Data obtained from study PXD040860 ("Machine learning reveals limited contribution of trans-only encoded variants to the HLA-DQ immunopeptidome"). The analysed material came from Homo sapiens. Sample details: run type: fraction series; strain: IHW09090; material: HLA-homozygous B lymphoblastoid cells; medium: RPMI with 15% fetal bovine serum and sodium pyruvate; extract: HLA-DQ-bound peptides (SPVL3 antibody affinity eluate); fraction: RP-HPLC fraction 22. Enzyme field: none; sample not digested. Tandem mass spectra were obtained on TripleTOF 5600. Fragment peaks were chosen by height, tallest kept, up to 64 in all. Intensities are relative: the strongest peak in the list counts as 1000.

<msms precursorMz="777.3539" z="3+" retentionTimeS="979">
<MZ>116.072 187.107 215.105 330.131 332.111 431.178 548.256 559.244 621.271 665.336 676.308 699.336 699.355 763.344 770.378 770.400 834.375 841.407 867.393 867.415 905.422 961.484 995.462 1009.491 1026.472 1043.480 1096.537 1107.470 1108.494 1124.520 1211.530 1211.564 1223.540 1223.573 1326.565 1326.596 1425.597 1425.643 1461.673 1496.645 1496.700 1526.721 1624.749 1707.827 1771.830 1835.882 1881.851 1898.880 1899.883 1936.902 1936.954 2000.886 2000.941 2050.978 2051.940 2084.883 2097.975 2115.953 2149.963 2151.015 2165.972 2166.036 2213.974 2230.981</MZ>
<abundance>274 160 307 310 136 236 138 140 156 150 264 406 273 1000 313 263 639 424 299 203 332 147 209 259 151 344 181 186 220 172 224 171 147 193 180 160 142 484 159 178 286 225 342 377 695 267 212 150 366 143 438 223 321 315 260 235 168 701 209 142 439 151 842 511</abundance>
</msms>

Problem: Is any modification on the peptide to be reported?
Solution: Yes. What should be reported: oxidation on M18.

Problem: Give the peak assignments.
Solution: y1 116.072 | a2 187.107 | b2 215.105 | b3 330.131 | internal-DDT 332.111 | b4 431.178 | y4 548.256 | b5 559.244 | y5 676.308 | y6 763.344 | y7 834.375 | y8 905.422 | b8 961.484 | b18++ 1043.480 | y10 1107.470 | b10 1223.573 | b12 1425.643 | y13-CH4SO 1461.673 | b13 1496.645 | y14 1624.749 | y15-CH4SO 1707.827 | y15 1771.830 | y16-CH4SO 1835.882 | y16-H2O 1881.851 | y16 1899.883 | y17 2000.886 | y18-H2O 2097.975 | y18 2115.953 | y19-NH3 2213.974 | y19 2230.981

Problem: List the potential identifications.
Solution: VDDTQFVRFDSDAASQRM[Oxidation]EP
Probability correct: 99%